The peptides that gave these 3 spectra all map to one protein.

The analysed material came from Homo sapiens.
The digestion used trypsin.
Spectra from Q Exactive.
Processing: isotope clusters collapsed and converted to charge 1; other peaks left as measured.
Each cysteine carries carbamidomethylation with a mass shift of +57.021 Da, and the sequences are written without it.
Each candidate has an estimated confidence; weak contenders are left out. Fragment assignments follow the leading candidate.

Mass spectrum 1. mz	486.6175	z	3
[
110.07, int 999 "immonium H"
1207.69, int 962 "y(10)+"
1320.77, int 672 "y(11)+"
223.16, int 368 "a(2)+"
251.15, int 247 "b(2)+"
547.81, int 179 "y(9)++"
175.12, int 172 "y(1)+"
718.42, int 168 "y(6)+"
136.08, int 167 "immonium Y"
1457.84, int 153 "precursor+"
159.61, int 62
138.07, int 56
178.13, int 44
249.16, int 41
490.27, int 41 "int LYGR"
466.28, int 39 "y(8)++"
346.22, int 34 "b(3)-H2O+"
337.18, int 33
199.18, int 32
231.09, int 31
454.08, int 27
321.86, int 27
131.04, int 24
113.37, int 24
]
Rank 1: HLLYGRPAVLYR [high]

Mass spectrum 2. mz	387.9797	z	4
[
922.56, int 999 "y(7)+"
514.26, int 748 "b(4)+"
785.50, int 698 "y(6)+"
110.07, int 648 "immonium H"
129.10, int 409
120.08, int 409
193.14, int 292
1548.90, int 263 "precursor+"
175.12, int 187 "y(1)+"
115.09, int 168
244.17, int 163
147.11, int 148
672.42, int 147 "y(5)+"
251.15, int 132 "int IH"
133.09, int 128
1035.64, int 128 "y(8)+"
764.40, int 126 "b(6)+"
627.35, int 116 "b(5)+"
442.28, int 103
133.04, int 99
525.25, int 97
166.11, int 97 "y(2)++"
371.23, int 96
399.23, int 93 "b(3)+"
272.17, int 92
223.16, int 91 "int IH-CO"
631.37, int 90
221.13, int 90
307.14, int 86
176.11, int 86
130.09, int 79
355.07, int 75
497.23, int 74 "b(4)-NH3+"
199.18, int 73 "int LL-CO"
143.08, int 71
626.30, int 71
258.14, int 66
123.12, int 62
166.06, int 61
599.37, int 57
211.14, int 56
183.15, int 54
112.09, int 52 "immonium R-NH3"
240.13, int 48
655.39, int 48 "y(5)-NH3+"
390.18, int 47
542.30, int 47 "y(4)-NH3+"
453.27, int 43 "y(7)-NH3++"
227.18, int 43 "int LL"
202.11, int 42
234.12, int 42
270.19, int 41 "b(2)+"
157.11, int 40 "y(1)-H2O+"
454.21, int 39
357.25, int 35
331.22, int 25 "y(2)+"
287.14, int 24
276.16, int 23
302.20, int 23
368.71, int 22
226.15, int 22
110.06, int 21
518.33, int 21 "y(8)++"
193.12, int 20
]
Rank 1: RIEDIHLLVERR [high]

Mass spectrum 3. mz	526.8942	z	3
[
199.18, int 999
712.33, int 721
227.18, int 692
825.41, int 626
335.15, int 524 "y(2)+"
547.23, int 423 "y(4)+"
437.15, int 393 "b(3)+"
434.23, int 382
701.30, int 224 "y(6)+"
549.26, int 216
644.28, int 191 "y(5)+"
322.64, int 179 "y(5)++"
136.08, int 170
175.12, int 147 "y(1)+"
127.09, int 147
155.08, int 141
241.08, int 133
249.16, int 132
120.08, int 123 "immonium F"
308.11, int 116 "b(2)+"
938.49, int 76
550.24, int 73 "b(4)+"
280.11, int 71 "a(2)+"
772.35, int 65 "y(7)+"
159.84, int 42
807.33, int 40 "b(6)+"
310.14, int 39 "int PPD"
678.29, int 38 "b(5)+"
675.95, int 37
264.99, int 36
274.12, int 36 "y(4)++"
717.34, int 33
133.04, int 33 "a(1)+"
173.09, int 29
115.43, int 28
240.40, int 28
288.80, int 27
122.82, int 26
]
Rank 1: CFELQEAGPPDCR [high]

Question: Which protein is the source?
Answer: Autotaxin (ENPP2, Q13822).

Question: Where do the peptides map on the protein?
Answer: CFELQEAGPPDCR (63-75), RIEDIHLLVERR (440-451), HLLYGRPAVLYR (596-607).

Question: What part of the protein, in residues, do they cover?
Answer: The protein has 863 residues and they cover 37 of them (4%).